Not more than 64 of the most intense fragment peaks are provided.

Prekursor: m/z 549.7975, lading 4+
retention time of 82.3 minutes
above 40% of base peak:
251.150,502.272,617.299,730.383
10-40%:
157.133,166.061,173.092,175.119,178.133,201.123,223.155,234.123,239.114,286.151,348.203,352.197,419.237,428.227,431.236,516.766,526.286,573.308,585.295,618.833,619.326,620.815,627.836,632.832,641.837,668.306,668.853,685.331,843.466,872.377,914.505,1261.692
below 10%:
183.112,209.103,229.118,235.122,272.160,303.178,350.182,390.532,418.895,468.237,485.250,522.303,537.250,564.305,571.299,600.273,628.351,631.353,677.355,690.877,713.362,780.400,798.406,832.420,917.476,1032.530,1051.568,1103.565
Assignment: LHTAVFEHPLHAILDAQQR (confidence 99%)
PTMs: none | Chemical formula: C99H154N30O27 | Monoisotopic mass: 2195.1600 Da | Error: +0.4 ppm | Matched intensity: 74% | From protein: Penicillin amidase (Peptidase S45) (Rmet_5635, Q1LBI2) | Position in protein: 695-713 | Measured neutral mass: 2195.161 Da
Peak assignments: y1+ 175.119; y2+ 303.178; y3+ 431.236; y4+ 502.272; y5+ 617.299; y6+ 730.383; y7+ 843.466; y8+ 914.505; y9+ 1051.568; y9++ 526.286; y11+ 1261.692; y11++ 631.353; b2+ 251.150; b3+ 352.197; b5+ 522.303; b7+ 798.406; b8++ 468.237; b9+ 1032.530; b9++ 516.766; b10++ 573.308; b11++ 641.837; b11+++ 428.227; b12++ 677.355; y2-NH3+ 286.151; y4-NH3+ 485.250; y5-NH3+ 600.273; y6-NH3+ 713.362; y12-H2O++ 690.877; b7-H2O+ 780.400; b10-H2O++ 564.305; b11-H2O++ 632.832; a2+ 223.155; TA internal 173.092; LD-CO internal 201.123; HA internal 209.103; LD internal 229.118; HT internal 239.114; TAV internal 272.160; HPL internal 348.203; PLHA internal 419.237

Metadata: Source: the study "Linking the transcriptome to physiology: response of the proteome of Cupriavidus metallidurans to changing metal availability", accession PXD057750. The specimen is from Cupriavidus metallidurans CH34. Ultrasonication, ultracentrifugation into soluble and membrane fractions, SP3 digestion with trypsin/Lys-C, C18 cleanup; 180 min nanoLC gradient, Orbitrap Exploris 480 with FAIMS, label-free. Conditions of this sample: medium: Tris-buffered mineral salt medium with sodium gluconate. The digest was prepared with trypsin. For these measurements the instrument was Orbitrap Exploris 480 and fragmentation was done by HCD.